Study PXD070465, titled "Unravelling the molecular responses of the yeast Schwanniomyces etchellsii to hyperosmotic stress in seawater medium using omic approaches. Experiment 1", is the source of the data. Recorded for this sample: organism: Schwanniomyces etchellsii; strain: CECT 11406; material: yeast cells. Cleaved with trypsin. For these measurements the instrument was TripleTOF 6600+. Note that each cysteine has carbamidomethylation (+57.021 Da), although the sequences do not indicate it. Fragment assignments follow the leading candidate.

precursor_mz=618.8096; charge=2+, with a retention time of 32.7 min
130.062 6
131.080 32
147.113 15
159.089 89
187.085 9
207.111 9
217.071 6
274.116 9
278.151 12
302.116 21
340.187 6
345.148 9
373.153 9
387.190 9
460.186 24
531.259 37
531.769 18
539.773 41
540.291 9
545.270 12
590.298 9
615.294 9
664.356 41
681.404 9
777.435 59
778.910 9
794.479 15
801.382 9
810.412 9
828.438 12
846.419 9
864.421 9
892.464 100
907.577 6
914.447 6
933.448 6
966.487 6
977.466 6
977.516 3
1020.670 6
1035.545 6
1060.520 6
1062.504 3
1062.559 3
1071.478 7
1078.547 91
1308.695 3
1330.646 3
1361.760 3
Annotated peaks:
* 147.113 = y1 +K
* 278.151 = y2 +M
* 664.356 = y5 +CLL
* 777.435 = y6 +L
* 892.464 = y7 +D
* 1078.547 = y8 +W
* 539.773 = y8^2
* 460.186 = b4
* 1060.520 = y8-H2O
* 531.259 = y8-NH3^2
* 131.080 = a2
* 274.116 = int WD-CO
* 302.116 = int WD
* 373.153 = int AWD
Proposed peptides:
1) SAWDLCLLMK (99%)
Modifications: only the fixed ones
Molecular formula: C55H89N13O15S2
Mass error: +0.3 ppm
Backbone bonds with an ion: 6 of 9
Order not shown by the fragments: S1-A2, C6-L8